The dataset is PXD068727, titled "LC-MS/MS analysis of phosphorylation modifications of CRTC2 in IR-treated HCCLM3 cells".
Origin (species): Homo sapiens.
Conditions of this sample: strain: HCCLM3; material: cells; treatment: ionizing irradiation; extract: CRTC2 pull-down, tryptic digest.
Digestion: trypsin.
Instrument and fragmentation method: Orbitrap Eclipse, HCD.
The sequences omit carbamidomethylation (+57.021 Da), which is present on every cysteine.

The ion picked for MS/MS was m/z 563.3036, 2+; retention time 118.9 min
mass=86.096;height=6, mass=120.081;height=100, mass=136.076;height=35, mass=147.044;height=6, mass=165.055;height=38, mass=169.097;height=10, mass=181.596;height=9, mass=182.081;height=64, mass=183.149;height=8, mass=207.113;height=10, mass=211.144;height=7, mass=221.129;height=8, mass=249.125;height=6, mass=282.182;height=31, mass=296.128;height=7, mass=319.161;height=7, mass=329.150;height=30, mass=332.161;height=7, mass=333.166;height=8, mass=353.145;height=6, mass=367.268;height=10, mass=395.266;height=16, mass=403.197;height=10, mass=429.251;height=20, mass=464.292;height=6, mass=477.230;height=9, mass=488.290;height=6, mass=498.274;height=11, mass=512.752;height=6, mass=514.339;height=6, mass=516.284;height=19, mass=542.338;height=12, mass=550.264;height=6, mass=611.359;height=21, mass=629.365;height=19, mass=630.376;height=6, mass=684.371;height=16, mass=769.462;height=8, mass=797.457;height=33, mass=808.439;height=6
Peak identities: 182.081: y1 | 329.150: y2 | 211.144: b2 | 282.182: b3 | 395.266: b4 | 542.338: b5 | 629.365: b6 | 797.457: b8 | 611.359: b6-18 | 183.149: a2 | 367.268: a4 | 514.339: a5 | 769.462: a8 | 169.097: int PA | 332.161: int FSP | 403.197: int FSPA | 429.251: int PAIF | 516.284: int PAIFS | 86.096: imm. L/I | 120.081: imm. F | 136.076: imm. Y
ID: IPAIFSPAFY
Conf.: confident, 99%
Modifications: none | Chemical formula: C58H80N10O13 | Precursor mass error: +1.8 ppm | Cleavages seen: 7 of 9 | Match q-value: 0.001 | From protein: TNF receptor-associated factor 2 (TRAF2, Q12933) | Position in protein: 373-382 | Taxon: Homo sapiens | Observed mass: 1124.593 Da